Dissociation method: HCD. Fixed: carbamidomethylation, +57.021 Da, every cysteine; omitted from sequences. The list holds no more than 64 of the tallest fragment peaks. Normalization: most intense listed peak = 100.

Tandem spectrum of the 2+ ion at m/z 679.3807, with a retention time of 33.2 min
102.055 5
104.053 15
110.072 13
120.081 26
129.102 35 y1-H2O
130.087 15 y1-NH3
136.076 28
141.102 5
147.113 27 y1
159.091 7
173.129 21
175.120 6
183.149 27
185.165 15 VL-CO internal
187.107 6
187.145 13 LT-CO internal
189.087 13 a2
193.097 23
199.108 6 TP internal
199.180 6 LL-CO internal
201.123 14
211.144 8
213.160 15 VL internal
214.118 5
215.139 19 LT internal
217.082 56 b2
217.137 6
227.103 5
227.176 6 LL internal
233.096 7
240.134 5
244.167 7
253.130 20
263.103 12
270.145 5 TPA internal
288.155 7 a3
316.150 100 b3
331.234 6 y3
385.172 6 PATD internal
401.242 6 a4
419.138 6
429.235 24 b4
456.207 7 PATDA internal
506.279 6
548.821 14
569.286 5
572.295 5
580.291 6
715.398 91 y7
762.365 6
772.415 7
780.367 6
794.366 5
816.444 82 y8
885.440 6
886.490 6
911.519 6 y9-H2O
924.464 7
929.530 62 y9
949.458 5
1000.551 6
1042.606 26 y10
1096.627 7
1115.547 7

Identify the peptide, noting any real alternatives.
{"TDVLLTPATDALK": 0.99}

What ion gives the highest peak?
m/z 316.150 corresponds to b3, i.e. the first 3 residues (TDV), charge 1+.

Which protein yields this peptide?
Nuclear pore complex protein Nup93 (NUP93, Q8N1F7), residues 231 to 243.

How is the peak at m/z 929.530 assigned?
m/z 929.530 is due to y9, that is, the last 9 residues (LTPATDALK), charge 1+.

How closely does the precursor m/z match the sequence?
Using the theoretical m/z of 679.3823, one obtains an error of -2.4 ppm.